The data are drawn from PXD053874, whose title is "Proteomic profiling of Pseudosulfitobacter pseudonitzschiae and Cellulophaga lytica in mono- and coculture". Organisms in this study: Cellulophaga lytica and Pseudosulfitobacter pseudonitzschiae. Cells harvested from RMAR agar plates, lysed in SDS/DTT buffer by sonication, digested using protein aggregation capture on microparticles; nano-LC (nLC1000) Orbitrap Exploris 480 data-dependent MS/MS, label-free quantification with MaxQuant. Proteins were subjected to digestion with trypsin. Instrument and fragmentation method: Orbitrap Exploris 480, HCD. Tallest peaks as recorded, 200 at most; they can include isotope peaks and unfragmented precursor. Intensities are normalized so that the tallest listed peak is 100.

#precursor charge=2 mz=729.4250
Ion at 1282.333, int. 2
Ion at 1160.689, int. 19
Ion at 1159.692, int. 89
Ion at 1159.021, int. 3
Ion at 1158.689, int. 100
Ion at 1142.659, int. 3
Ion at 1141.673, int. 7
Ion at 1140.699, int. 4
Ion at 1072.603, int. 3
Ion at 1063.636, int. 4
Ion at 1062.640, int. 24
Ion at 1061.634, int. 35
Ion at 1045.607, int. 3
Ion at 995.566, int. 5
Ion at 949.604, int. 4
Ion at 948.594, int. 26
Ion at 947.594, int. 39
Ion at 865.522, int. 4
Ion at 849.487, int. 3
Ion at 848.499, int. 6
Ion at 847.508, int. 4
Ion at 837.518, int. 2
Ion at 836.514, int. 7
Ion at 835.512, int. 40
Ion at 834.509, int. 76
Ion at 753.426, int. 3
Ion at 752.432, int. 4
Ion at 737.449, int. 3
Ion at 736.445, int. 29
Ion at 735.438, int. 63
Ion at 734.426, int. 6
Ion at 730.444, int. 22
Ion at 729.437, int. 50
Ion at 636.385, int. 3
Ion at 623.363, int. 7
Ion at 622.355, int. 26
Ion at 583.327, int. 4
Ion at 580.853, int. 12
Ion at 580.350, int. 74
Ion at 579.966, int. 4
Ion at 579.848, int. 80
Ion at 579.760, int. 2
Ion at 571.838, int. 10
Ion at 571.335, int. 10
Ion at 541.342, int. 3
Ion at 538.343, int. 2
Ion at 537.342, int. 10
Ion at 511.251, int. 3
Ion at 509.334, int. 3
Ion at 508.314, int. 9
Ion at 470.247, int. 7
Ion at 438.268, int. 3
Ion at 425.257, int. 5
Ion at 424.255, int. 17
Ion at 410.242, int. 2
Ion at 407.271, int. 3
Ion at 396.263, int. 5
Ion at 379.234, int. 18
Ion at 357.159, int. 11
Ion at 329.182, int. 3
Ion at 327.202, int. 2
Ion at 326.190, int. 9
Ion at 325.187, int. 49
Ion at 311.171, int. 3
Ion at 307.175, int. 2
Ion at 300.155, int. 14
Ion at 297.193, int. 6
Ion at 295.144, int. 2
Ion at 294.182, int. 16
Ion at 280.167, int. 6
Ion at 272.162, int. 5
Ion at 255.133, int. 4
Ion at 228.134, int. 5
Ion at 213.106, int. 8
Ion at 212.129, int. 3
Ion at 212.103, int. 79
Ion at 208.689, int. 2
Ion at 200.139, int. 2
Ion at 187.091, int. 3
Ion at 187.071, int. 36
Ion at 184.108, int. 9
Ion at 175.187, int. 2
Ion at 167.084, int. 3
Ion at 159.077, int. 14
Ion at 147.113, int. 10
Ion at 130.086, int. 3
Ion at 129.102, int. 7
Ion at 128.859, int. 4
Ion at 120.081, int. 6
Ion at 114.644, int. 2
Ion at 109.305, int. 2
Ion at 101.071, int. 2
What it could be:
1. DAIPNIVLNTLFK: very strong
Modified residues: none
Monoisotopic mass: 1456.8290 Da
Share of listed intensity explained: 83%
Bonds covered: 10 of 12
Protein's organism: Cellulophaga lytica
Precursor neutral mass: 1456.835 Da
Order not fixed by the main ion series: D1-A2, T10-L11
Peak annotations:
m/z 120.081: Imm-F
m/z 129.102: y1-H2O
m/z 130.086: y1-NH3
m/z 147.113: y1
m/z 159.077: a2
m/z 184.108: int. PN-CO
m/z 187.071: b2
m/z 200.139: int. NI-CO
m/z 212.103: int. PN
m/z 213.106: int. PN iso1
m/z 228.134: int. NI
m/z 272.162: a3
m/z 294.182: y2
m/z 300.155: b3
m/z 311.171: int. LNT-H2O
m/z 325.187: int. IPN
m/z 326.190: int. IPN iso1
m/z 327.202: int. NIV
m/z 329.182: int. LNT
m/z 424.255: int. PNIV
m/z 425.257: int. PNIV iso1
m/z 508.314: y4
m/z 511.251: b5
m/z 537.342: int. PNIVL
m/z 538.343: int. PNIVL iso1
m/z 571.335: y10-NH3²⁺
m/z 571.838: y10-NH3²⁺ iso1
m/z 579.848: y10²⁺
m/z 580.350: y10²⁺ iso1
m/z 580.853: y10²⁺ iso2
m/z 622.355: y5
m/z 623.363: y5 iso1
m/z 636.385: y11²⁺
m/z 735.438: y6
m/z 736.445: y6 iso1
m/z 737.449: y6 iso2
m/z 834.509: y7
m/z 835.512: y7 iso1
m/z 836.514: y7 iso2
m/z 837.518: y7 iso3
m/z 947.594: y8
m/z 948.594: y8 iso1
m/z 949.604: y8 iso2
m/z 1061.634: y9
m/z 1062.640: y9 iso1
m/z 1063.636: y9 iso2
m/z 1141.673: y10-NH3
m/z 1158.689: y10
m/z 1159.692: y10 iso1
m/z 1160.689: y10 iso2